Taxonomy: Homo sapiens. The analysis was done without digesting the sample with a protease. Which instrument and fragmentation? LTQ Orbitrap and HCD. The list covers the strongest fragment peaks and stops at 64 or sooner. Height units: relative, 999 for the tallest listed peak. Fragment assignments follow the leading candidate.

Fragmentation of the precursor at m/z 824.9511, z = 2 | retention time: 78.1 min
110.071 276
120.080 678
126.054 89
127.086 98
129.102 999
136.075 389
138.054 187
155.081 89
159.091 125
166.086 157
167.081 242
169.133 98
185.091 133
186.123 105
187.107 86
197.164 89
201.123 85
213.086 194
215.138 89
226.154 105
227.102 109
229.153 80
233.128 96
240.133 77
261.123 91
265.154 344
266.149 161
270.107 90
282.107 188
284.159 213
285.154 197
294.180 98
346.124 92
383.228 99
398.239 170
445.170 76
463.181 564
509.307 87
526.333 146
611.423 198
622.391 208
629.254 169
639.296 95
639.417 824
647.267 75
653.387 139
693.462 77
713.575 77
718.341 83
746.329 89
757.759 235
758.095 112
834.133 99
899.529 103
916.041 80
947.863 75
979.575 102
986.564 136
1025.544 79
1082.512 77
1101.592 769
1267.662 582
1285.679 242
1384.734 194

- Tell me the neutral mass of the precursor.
  1647.888 Da, found by subtracting 1.00728 from the m/z and multiplying the difference by 2.

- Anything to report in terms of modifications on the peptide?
  No, nothing to report.

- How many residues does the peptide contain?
  Peptide length = 15 residues.

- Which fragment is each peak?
  - 120.080: imm F
- 136.075: imm Y
- 166.086: y1
- 265.154: y2
- 266.149: internal-PSV-H2O
- 284.159: internal-PSV
- 285.154: internal-LGN
- 383.228: internal-PSVV
- 398.239: internal-LGNL
- 463.181: internal-PYSD
- 509.307: b5-NH3
- 526.333: b5
- 611.423: a6
- 622.391: b6-NH3
- 639.417: b6
- 647.267: internal-PYSDPS
- 899.529: b8
- 986.564: b9
- 1101.592: b10
- 1267.662: b12-H2O
- 1285.679: b12
- 1384.734: b13

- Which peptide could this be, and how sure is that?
  KLGNLLPYSDPSVVF (0.99)

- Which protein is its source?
  Phospholipid-transporting ATPase ABCA1 (ABCA1, O95477), residues 705 to 719.

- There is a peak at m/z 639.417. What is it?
  Peak at m/z 639.417, assigned b6: the first 6 residues (KLGNLL), charge 1+.

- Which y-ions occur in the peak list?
  y1 and y2.

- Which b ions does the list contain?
  b5, b6, b8, b9, b10, b12 and b13.